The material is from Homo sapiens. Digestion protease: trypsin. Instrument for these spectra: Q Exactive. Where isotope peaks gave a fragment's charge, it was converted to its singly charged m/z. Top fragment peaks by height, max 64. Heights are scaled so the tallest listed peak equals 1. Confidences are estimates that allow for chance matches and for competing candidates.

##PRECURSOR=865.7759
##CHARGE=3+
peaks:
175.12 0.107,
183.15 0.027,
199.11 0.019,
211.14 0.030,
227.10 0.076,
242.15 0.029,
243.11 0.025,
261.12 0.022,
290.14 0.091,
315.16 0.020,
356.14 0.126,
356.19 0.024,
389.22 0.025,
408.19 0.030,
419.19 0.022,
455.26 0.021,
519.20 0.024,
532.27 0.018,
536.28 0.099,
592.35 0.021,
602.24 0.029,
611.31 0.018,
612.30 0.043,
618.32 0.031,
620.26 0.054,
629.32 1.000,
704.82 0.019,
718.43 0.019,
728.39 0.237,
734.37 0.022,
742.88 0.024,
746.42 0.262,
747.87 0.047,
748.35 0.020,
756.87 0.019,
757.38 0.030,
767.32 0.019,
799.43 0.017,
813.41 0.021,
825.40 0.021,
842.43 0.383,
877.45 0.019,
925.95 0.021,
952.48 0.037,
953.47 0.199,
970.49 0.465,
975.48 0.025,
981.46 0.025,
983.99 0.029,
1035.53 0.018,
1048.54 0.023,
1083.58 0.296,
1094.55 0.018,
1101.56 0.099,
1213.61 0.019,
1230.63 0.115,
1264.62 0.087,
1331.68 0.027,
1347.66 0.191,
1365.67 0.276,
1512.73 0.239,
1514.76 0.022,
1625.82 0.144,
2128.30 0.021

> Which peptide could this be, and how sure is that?
KPYFPIPEEYTFIQNVPLEDR
Certainty: 99%

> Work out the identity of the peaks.
175.12 y(1) | 290.14 y(2) | 419.19 y(3) | 532.27 y(4) | 629.32 y(5) | 315.16 y(5)²⁺ | 728.39 y(6) | 842.43 y(7) | 970.49 y(8) | 1083.58 y(9) | 1230.63 y(10) | 1331.68 y(11) | 747.87 y(12)²⁺ | 389.22 b(3) | 536.28 b(4) | 746.42 b(6) | 1101.56 b(9) | 1264.62 b(10) | 1365.67 b(11) | 1512.73 b(12) | 756.87 b(12)²⁺ | 1625.82 b(13) | 813.41 b(13)²⁺ | 877.45 b(14)²⁺ | 983.99 b(16)²⁺ | 611.31 y(5)-H2O | 612.30 y(5)-NH3 | 356.19 y(6)-NH3²⁺ | 825.40 y(7)-NH3 | 952.48 y(8)-H2O | 953.47 y(8)-NH3 | 1213.61 y(10)-NH3 | 1347.66 b(11)-H2O | 748.35 b(12)-NH3²⁺ | 925.95 b(15)-NH3²⁺ | 975.48 b(16)-NH3²⁺ | 718.43 a(6) | 183.15 internal PI-CO | 199.11 internal PE-CO | 211.14 internal PI | 227.10 internal PE | 242.15 internal IQ | 243.11 internal QN | 261.12 internal PY | 356.14 internal PEE | 408.19 internal PYF | 455.26 internal FPIP | 519.20 internal PEEY | 618.32 internal PYFPI | 620.26 internal PEEYT | 767.32 internal PEEYTF

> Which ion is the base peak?
The ion y(5) gives the peak at m/z 629.32; it corresponds to the last 5 residues (PLEDR), charge 1+.

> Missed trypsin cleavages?
There are none.

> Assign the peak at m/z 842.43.
m/z 842.43 is due to y(7), that is, the last 7 residues (NVPLEDR), charge 1+.

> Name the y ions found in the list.
y1, y2, y3, y4, y5, y6, y7, y8, y9, y10, y11 and y12.